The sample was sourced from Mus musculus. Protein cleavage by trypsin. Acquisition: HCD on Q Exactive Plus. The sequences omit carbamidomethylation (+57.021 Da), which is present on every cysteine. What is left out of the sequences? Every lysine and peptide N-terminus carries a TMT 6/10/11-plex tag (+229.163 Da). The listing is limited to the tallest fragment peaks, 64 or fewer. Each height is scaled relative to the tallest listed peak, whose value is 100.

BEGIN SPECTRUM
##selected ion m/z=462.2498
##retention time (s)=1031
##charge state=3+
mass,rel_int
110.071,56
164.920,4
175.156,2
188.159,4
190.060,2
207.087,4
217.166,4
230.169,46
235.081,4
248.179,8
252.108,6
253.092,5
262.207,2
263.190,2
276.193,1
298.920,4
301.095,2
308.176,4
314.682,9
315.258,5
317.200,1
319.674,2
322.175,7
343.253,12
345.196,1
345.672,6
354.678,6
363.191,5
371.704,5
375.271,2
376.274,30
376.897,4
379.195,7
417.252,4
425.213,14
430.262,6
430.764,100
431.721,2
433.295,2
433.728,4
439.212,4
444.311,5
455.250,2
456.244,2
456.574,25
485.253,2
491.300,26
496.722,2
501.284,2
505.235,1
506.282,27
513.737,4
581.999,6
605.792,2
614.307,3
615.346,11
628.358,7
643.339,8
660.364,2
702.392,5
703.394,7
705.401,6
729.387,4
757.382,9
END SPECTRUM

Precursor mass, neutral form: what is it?
The m/z less the proton mass (1.00728), all multiplied by 3, is 1383.728 Da.

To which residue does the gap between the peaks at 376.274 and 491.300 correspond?
The two peaks differ by 115.026; this matches aspartate (D), residue mass 115.027.

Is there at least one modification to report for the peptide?
Yes. To report: dioxidation on M2.

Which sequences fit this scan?
1) IM[+31.9898]HNHDK (0.90)

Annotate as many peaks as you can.
110.07: imm(H), 230.17: cleaved tag, 252.11: internal HN, 253.09: internal HD, 301.10: internal M[+31.9898]H, 314.68: y(3)++, 315.26: a(1)+, 322.18: b(3)++, 343.25: b(1)+, 363.19: y(4)-NH3++, 371.70: y(4)++, 376.27: y(1)+, 379.20: b(4)++, 431.72: y(5)-NH3++, 439.21: b(5)-NH3++, 456.24: p-H2O+++, 456.57: p-NH3+++, 491.30: y(2)+, 496.72: b(6)-NH3++, 505.24: b(6)++, 506.28: b(2)+, 615.35: a(3)+, 628.36: y(3)+, 643.34: b(3)+, 729.39: a(4)+, 757.38: b(4)+